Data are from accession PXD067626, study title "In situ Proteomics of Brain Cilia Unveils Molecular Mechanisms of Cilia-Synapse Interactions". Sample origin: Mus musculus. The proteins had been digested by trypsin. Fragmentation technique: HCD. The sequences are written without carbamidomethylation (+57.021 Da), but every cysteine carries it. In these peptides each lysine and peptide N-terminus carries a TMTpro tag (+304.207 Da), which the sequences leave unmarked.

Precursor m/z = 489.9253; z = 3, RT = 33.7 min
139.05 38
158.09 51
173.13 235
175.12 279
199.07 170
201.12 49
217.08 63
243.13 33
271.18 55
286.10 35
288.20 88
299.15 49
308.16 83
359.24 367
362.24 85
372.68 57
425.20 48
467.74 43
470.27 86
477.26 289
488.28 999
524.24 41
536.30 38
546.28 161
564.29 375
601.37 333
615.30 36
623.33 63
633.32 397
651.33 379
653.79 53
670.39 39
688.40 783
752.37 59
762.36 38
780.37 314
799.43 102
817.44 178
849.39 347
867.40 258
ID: GN[+0.9840]SSESIEAIR
Certainty: firm, 99%
Other candidates: -
Modifications: deamidation on N2
Explained intensity: 93%
Order not fixed by the main ion series: none
Labelled peaks: 158.09 [y1-17]; 173.13 [int(SI-28)]; 175.12 [y1]; 199.07 [int(SE-18)]; 201.12 [int(SI)]; 217.08 [int(SE)]; 243.13 [int(IE)]; 271.18 [y2-17]; 288.20 [y2]; 359.24 [y3]; 362.24 [b1]; 470.27 [y4-18]; 477.26 [b2]; 488.28 [y4]; 536.30 [a3]; 546.28 [b3-18]; 564.29 [b3]; 601.37 [y5]; 623.33 [a4]; 633.32 [b4-18]; 651.33 [b4]; 670.39 [y6-18]; 688.40 [y6]; 752.37 [a5]; 762.36 [b5-18]; 780.37 [b5]; 799.43 [y7-18]; 817.44 [y7]; 849.39 [b6-18]; 867.40 [b6]